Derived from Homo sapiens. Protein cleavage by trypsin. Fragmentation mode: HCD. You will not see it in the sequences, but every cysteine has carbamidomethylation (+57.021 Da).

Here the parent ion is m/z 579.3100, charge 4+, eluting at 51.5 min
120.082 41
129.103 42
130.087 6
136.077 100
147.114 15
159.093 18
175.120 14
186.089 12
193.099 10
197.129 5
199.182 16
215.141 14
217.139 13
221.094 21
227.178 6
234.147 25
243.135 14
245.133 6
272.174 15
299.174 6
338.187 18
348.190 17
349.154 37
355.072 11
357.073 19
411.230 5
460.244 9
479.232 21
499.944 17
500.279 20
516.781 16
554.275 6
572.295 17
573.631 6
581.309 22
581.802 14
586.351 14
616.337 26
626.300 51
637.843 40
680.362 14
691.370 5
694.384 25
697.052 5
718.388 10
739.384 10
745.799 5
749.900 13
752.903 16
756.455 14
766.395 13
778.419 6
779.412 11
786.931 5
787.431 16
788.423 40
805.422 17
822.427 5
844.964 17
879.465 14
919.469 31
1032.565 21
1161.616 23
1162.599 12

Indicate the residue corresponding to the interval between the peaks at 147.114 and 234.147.
Observed difference: 87.033. Matching residue: serine (S). Residue mass: 87.032.

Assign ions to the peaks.
120.082 → imm. F
129.103 → y(1)-H2O
130.087 → y(1)-NH3
136.077 → imm. Y
147.114 → y(1)
159.093 → imm. W
234.147 → y(2)
348.190 → y(3)
479.232 → y(4)
626.300 → y(5)
739.384 → y(6)
752.903 → b(12)++
779.412 → b(13)-H2O++
788.423 → b(13)++
822.427 → y(14)++
844.964 → b(14)++

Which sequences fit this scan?
#1 DKWKILNTRYGEALFMNSK | secure, 99%

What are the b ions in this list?
b12, b13 and b14.

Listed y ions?
y1, y2, y3, y4, y5, y6 and y14.